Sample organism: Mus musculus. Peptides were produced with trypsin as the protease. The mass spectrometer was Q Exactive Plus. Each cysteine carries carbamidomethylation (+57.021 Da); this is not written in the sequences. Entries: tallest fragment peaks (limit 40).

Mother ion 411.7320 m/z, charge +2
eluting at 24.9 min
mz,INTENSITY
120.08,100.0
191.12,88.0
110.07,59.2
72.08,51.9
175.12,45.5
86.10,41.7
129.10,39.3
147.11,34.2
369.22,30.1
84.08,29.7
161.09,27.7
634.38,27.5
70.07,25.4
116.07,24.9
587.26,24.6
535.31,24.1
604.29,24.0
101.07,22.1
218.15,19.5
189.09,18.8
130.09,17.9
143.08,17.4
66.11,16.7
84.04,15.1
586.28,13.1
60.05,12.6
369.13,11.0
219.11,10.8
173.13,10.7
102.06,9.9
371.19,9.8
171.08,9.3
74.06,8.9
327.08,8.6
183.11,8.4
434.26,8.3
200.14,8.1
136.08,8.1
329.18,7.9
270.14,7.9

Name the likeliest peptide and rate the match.
* STVTSTVK: 0.99

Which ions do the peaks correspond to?
72.08,imm(V)
129.10,y_1-H2O
147.11,y_1
84.08,imm(K-NH3)
161.09,a_2
634.38,y_6
535.31,y_5
189.09,b_2
130.09,y_1-NH3
60.05,a_1
371.19,b_4-H2O
171.08,b_2-H2O
74.06,imm(T)
434.26,y_4
270.14,b_3-H2O

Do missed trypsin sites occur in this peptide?
None were missed.

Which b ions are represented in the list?
b2.